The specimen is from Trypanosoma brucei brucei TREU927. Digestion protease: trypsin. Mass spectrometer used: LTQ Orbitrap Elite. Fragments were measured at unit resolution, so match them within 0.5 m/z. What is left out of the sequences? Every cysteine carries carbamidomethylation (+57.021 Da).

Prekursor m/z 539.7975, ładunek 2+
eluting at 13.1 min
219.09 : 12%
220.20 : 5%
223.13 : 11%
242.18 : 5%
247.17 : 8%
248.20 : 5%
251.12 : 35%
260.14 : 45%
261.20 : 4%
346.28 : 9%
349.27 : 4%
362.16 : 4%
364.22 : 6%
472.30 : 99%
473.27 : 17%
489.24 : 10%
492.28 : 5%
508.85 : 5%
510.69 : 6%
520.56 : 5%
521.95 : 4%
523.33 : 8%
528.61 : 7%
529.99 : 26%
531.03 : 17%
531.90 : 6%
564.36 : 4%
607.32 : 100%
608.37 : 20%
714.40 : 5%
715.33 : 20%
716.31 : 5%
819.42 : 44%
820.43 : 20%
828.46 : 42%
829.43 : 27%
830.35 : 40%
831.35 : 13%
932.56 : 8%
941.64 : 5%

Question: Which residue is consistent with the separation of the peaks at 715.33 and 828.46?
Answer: Gap: 113.13 | Match: leucine or isoleucine (L/I) | Residue mass: 113.08

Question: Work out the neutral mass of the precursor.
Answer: 1077.580 Da, obtained as 2 × (m/z − 1.00728).

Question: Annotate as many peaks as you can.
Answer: b_5 607.32; y_4 472.30; y_2 260.14; b_7 819.42; y_7 828.46; b_2 251.12; y_7 M+1 829.43; y_6 715.33; b_7 M+1 820.43; b_5 M+1 608.37; y_4 M+1 473.27; a_2 223.13; b_3-H2O 346.28; b_8 932.56; b_3 364.22; y_8 941.64; y_6 M+1 716.31; y_2-H2O 242.18; b_4 492.28; y_6-H2O++ 349.27

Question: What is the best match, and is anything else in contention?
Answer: HLLQDPDIK
P(correct): 99%

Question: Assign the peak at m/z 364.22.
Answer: The ion observed at m/z 364.22 is b_3. It represents the first 3 residues (HLL), charge 1+.

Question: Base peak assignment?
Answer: m/z 607.32: b_5, the first 5 residues (HLLQD), charge 1+.

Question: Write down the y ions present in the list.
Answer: y2, y4, y6, y7 and y8.